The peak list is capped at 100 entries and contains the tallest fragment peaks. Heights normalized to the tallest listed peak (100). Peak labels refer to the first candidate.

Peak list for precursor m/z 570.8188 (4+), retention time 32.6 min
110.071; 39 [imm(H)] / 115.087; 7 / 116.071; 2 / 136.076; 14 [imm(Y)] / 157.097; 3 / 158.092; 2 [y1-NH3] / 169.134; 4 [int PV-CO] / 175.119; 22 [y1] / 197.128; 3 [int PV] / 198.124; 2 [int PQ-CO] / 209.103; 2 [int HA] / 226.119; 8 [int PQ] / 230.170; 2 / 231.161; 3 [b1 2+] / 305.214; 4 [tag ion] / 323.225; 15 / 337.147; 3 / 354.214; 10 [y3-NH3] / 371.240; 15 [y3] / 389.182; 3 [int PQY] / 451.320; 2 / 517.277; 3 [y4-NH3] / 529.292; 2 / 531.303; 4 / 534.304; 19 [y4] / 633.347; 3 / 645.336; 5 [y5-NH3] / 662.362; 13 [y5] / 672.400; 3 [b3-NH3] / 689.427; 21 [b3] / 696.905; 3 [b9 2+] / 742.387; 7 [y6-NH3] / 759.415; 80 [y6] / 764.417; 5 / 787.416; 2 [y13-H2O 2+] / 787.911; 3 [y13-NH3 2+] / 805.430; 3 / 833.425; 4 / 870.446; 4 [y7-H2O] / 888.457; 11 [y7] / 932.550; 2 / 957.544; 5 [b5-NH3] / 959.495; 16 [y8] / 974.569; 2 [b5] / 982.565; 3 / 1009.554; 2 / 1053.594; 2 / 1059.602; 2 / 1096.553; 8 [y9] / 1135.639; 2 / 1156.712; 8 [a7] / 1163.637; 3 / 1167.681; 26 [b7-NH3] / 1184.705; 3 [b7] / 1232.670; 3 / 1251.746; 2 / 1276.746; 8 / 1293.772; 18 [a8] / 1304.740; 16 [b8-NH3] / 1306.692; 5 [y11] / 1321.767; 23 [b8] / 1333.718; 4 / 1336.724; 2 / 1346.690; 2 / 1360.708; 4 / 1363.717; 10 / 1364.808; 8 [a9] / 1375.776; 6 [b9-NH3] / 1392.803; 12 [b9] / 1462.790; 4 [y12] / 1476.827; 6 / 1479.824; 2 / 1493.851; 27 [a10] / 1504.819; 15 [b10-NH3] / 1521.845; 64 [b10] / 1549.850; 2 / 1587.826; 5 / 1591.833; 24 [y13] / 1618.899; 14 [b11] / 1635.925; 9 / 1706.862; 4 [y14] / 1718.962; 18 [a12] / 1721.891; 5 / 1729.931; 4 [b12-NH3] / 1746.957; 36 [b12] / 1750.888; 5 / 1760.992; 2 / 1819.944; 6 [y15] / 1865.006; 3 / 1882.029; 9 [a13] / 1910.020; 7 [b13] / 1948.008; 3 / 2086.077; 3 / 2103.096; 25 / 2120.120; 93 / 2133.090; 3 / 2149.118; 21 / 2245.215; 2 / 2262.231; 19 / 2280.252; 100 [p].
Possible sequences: {"[TMTpro]-RLDERPIHAEPQYPVR": "99%"}
Formula: C95[13C]7H163N29[15N]2O28 | Precursor error: +0.1 ppm | Intensity explained: 72% | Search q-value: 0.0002 | Measured neutral mass: 2279.246 Da

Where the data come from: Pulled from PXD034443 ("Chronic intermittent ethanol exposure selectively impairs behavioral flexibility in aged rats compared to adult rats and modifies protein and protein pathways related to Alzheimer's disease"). The sample was prepared from Rattus norvegicus. Sample conditions: material: hippocampus; time: aged (70 weeks old at start); tmt mix: ethanol gavage and water gavage rats; fraction: 20. The sample was digested using trypsin. MS/MS acquired on Q Exactive HF.